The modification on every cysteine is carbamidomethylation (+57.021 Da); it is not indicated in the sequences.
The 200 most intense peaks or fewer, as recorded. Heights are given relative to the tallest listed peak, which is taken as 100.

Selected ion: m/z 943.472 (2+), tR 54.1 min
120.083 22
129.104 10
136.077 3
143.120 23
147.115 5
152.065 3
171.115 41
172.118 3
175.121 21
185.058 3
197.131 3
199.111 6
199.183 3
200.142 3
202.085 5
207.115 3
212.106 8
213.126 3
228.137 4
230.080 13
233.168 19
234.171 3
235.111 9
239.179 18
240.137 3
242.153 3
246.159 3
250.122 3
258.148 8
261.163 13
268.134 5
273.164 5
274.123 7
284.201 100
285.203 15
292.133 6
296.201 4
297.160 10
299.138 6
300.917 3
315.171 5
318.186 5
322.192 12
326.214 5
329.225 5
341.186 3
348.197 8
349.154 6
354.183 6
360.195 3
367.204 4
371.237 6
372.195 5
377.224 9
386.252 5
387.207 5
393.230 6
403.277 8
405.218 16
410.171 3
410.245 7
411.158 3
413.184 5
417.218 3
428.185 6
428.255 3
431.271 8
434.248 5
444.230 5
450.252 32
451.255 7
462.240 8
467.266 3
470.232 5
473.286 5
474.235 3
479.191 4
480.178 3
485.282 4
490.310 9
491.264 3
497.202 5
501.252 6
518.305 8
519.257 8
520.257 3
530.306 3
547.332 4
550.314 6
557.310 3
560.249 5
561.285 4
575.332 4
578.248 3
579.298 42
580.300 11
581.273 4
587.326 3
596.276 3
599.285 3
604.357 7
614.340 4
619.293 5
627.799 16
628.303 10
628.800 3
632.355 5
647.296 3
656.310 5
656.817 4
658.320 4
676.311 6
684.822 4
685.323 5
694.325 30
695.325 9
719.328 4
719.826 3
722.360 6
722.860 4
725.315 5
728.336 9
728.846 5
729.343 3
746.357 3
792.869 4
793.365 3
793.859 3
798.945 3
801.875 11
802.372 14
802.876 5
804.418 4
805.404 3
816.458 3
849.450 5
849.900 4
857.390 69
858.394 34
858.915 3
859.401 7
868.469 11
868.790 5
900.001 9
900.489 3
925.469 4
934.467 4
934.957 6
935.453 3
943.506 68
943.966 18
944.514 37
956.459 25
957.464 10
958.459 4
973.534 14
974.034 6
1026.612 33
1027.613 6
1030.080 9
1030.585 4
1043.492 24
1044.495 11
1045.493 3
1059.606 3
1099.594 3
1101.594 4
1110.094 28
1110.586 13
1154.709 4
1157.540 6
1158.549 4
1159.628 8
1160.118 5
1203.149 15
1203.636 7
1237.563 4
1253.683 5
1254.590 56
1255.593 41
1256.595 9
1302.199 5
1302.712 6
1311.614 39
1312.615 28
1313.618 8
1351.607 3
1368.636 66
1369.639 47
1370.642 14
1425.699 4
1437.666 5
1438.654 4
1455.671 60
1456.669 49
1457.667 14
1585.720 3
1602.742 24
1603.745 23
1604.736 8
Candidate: GIIFSGGPNSVYDEGAFR
Certainty: near certain, 99%
Other possibilities: none in contention
Modified residues: none
Formula: C85H124N22O27
Protein: GMP synthase [glutamine-hydrolyzing] (guaA, A0AAW9K3B7)
Location: 56-73
Taxon: Carnobacterium maltaromaticum
Observed mass: 1884.929 Da
Stretches of unproven order: G1-I2
Peak labels:
  175.121 y1
  322.192 y2
  393.230 y3
  450.252 y4
  579.298 y5
  694.325 y6
  857.390 y7
  956.459 y8
  1043.492 y9
  1157.540 y10
  1254.590 y11
  627.799 y11++
  1311.614 y12
  656.310 y12++
  1368.636 y13
  684.822 y13++
  1455.671 y14
  728.336 y14++
  1602.742 y15
  801.875 y15++
  171.115 b2
  284.201 b3
  431.271 b4
  518.305 b5
  575.332 b6
  632.355 b7
  561.285 y5-H2O
  676.311 y6-H2O
  1237.563 y11-NH3
  1351.607 y13-NH3
  1437.666 y14-H2O
  719.328 y14-H2O++
  1585.720 y15-NH3
  792.869 y15-H2O++
  849.900 y16-NH3++
  557.310 b6-H2O
  614.340 b7-H2O
  143.120 a2
  403.277 a4
  490.310 a5
  547.332 a6
  604.357 a7
  934.467 parent-H2O++
  934.957 parent-NH3++
  202.085 int NS
  207.115 int FS-CO
  212.106 int PN
  233.168 int IF-CO
  235.111 int FS
  261.163 int IF
  274.123 int FSG-H2O
  292.133 int FSG
  299.138 int PNS
  348.197 int IFS
  349.154 int FSGG
  405.218 int IFSG
  120.083 F immonium
  136.077 Y immonium
  172.118 b2 isotope
  234.171 int IF-CO isotope
  285.203 b3 isotope
  451.255 y4 isotope
  580.300 y5 isotope
  628.303 y11++ isotope
  628.800 y11++ 2nd isotope
  656.817 y12++ isotope
  685.323 y13++ isotope
  695.325 y6 isotope
  719.826 y14-H2O++ isotope
  793.365 y15-H2O++ isotope
  802.372 y15++ isotope
  802.876 y15++ 2nd isotope
  858.394 y7 isotope
  859.401 y7 2nd isotope
  935.453 parent-NH3++ isotope
  957.464 y8 isotope
  1044.495 y9 isotope
  1045.493 y9 2nd isotope
  1158.549 y10 isotope
  1255.593 y11 isotope
  1256.595 y11 2nd isotope
  1312.615 y12 isotope
  1313.618 y12 2nd isotope
  1369.639 y13 isotope
  1370.642 y13 2nd isotope
  1456.669 y14 isotope
  1457.667 y14 2nd isotope
  1603.745 y15 isotope
  1604.736 y15 2nd isotope

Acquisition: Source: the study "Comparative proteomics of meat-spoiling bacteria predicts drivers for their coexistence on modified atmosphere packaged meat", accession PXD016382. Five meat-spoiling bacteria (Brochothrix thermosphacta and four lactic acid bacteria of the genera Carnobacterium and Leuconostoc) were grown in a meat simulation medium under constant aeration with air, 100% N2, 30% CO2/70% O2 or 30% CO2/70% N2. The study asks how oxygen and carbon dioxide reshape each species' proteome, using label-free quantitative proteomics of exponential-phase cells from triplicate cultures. Sample details: material: bacterial cells; medium: meat simulation medium; time: exponential growth phase. Cleavage enzyme: trypsin. Instrument = Q Exactive HF-X; fragmentation = HCD.